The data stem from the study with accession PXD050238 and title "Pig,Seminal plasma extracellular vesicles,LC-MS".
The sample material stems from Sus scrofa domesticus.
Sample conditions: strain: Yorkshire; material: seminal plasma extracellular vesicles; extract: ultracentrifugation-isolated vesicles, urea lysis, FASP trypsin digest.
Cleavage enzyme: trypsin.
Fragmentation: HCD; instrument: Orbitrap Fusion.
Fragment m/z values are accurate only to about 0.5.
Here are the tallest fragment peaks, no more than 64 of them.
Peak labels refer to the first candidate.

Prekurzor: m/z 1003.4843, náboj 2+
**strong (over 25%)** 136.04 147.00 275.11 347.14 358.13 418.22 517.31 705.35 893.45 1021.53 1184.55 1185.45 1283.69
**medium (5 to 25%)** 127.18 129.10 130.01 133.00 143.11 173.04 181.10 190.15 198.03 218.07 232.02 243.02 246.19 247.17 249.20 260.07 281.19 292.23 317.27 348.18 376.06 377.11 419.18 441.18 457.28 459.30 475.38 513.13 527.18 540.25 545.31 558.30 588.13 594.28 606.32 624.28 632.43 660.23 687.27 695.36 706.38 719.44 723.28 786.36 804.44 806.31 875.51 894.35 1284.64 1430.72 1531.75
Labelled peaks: y_1-H2O (129.10) | y_1-NH3 (130.01) | Imm-Y (136.04) | y_1 (147.00) | a_2 (232.02) | y_2 (246.19) | b_2 (260.07) | y_3 (347.14) | y_4 (418.22) | y_4 iso1 (419.18) | b_5-H2O (457.28) | y_5 (517.31) | b_6-H2O (558.30) | y_6 (632.43) | a_7 (695.36) | b_7-H2O (705.35) | b_7-H2O iso1 (706.38) | y_7 (719.44) | b_7 (723.28) | b_8-H2O (804.44) | y_8 (806.31) | y_9 (893.45) | y_9 iso1 (894.35) | y_10 (1021.53) | y_11 (1184.55) | y_11 iso1 (1185.45) | y_12 (1283.69) | y_12 iso1 (1284.64) | y_13 (1430.72) | y_14 (1531.75)
Rank 1: VC[Carbamidomethyl]GGTTFVYQSSSN[Deamidated]VATVK
Estimated confidence: 99%
Formula: C86H136N22O31S
Mass error: +3.9 ppm
Matched intensity: 63%
Bonds covered: 15 of 18
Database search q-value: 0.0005
Residues whose order the peaks leave open: V1-C2, G3-T5